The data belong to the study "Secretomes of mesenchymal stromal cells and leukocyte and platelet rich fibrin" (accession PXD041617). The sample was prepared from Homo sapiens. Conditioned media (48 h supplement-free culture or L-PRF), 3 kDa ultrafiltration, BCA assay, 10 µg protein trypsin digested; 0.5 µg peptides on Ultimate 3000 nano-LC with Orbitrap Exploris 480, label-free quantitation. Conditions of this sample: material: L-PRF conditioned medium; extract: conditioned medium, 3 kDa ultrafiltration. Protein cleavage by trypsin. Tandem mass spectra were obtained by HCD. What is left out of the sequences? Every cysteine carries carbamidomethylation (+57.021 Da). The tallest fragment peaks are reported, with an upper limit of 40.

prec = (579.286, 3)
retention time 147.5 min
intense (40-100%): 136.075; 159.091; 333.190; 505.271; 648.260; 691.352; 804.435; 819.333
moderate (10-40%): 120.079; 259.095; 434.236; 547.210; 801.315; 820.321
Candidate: TPNGYDNGIIWATWK
Confidence: 0.99
Theoretical neutral mass: 1734.8366 Da | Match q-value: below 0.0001 | Protein: Fibrinogen gamma chain (FGG, P02679) | Taxon: Homo sapiens | Neutral mass: 1734.836 Da | Order taken from the database: T1-D6, N7-I9, W14-K15
Fragment ions:
136.075: imm Y
159.091: imm W
333.190: y2
434.236: y3
505.271: y4
547.210: internal PNGYD
648.260: b6
691.352: y5
801.315: b8-H2O
804.435: y6